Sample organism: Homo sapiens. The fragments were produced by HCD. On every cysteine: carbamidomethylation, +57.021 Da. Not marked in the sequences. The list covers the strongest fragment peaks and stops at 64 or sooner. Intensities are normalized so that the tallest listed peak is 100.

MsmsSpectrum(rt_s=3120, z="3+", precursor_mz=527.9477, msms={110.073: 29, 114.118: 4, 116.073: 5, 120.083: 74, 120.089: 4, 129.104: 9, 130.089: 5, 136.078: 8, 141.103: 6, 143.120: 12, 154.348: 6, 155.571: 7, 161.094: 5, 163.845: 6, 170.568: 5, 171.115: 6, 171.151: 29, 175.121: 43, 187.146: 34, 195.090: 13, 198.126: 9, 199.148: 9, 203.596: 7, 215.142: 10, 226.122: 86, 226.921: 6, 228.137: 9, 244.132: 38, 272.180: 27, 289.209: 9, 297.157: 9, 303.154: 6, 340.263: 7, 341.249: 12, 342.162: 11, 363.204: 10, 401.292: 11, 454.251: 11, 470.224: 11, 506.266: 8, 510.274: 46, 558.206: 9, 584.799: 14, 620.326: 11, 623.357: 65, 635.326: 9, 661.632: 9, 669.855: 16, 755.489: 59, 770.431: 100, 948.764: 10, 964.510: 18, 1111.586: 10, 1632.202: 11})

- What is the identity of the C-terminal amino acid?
  R = arginine.

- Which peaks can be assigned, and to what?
  y1 at 175.121 | y3 at 363.204 | y4 at 510.274 | y5 at 623.357 | y6 at 770.431 | y7²⁺ at 454.251 | y8 at 964.510 | y9 at 1111.586 | y10²⁺ at 584.799 | y11²⁺ at 620.326 | y12²⁺ at 669.855 | b3 at 244.132 | b3-H2O at 226.122 | internal-VA-CO at 143.120 | internal-VA at 171.115 | internal-VV-CO at 171.151 | internal-GH at 195.090 | internal-VV at 199.148 | internal-VAG at 228.137 | internal-FGH at 342.162 | imm. H at 110.073 | imm. F at 120.083

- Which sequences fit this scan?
  GSVVAGFGHFLFTSR [0.99]

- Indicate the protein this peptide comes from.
  Cytochrome c oxidase assembly protein COX20, mitochondrial (COX20, Q5RI15), residues 40 to 54.

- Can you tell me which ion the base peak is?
  You are looking at y6 at m/z 770.431, which corresponds to the last 6 residues (FLFTSR), charge 1+.

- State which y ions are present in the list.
  y1, y3, y4, y5, y6, y7, y8, y9, y10, y11 and y12.

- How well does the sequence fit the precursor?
  The m/z calculates to 527.9439, so the error is +7.1 ppm.